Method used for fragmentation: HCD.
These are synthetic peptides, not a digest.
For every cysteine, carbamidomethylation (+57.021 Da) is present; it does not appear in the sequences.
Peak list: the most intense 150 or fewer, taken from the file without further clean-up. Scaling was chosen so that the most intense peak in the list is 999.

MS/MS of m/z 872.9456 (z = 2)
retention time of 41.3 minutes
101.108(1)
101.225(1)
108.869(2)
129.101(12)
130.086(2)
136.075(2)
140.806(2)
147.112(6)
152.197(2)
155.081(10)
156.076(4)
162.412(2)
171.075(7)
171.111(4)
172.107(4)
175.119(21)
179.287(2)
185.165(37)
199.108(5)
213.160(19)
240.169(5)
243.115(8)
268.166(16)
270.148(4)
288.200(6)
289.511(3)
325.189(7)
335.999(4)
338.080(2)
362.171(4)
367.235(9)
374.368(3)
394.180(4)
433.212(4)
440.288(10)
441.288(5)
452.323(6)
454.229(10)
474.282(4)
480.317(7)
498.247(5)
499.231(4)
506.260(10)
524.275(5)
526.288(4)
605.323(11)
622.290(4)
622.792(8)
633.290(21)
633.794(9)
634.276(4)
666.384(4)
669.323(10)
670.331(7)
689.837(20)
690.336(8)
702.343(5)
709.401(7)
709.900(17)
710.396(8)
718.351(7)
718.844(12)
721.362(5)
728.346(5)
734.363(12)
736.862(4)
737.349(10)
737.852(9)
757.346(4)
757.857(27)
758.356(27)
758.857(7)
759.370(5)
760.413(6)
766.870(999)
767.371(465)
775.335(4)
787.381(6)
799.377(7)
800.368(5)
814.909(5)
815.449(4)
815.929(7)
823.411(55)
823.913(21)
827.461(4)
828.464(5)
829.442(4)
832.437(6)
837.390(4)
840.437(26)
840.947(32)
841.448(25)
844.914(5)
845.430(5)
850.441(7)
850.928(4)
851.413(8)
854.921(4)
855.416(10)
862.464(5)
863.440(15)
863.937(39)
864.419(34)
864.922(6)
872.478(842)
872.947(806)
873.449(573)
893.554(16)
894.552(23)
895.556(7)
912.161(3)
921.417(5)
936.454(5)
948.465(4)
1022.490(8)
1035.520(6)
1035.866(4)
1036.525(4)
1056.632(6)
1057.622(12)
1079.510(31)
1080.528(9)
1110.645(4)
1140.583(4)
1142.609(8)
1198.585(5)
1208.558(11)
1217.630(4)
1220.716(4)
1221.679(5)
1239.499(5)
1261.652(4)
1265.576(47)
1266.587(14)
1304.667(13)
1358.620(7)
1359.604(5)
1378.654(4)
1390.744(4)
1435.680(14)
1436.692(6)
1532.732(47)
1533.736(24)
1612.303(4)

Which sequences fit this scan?
VLPGLGEGCKEMWLR
P(correct): 0.99

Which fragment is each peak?
101.108 (K immonium), 155.081 (int PG), 171.111 (int GL), 175.119 (y1), 185.165 (a2), 213.160 (b2), 268.166 (int LPG), 288.200 (y2), 325.189 (int PGLG), 367.235 (b4), 452.323 (a5), 454.229 (int PGLGE), 474.282 (y3), 480.317 (b5), 605.323 (y4), 633.290 (y10^2+), 633.794 (y10^2+ 13C), 666.384 (b7), 689.837 (y11^2+), 690.336 (y11^2+ 13C), 718.351 (y12^2+), 734.363 (y5), 757.857 (y13-H2O^2+), 758.356 (y13-H2O^2+ 13C), 758.857 (y13-H2O^2+ 13C2), 766.870 (y13^2+), 767.371 (y13^2+ 13C), 823.411 (y14^2+), 823.913 (y14^2+ 13C), 845.430 (y6-NH3), 862.464 (y6), 863.937 (precursor-H2O^2+), 872.947 (precursor^2+), 873.449 (precursor^2+ 13C), 1022.490 (y7), 1079.510 (y8), 1208.558 (y9), 1265.576 (y10), 1266.587 (y10 13C), 1378.654 (y11), 1435.680 (y12), 1436.692 (y12 13C), 1532.732 (y13), 1533.736 (y13 13C)